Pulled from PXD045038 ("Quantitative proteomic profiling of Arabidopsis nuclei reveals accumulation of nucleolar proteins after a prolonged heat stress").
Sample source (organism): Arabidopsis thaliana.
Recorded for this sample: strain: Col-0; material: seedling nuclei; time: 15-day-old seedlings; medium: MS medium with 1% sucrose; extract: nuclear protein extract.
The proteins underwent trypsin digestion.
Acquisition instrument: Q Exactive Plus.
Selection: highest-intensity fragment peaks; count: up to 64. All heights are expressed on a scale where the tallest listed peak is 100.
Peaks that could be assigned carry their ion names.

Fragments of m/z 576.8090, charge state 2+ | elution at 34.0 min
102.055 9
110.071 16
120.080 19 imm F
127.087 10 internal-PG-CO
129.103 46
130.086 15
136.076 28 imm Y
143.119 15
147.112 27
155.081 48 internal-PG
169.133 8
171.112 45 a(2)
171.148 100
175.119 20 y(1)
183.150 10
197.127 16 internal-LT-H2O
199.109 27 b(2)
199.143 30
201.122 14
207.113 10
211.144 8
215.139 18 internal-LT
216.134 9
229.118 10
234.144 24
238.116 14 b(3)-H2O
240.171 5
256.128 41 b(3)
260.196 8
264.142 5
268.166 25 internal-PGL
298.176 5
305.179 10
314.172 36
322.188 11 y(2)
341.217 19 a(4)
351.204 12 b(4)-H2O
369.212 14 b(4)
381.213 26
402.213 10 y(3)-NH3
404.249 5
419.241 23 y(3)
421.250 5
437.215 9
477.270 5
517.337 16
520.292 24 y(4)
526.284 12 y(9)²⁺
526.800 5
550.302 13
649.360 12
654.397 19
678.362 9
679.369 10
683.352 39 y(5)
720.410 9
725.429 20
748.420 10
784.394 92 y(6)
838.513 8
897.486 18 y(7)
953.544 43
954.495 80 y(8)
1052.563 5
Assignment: TPGLTYTPFR, 99%
Modifications: none
Chemical formula: C54H81N13O15
Calculated monoisotopic mass: 1151.5975 Da
Intensity explained: 51%
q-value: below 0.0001
Precursor neutral mass: 1151.603 Da
Order taken from the database: none
Another precursor seems to contribute: VVDLAHLVASK (2+), giving y(1) = 147.112; b(2) = 199.143; y(2) = 234.144; b(3) = 314.172; y(4) = 404.249; y(5) = 517.337; y(6) = 654.397; y(7) = 725.429; y(8) = 838.513; y(9) = 953.544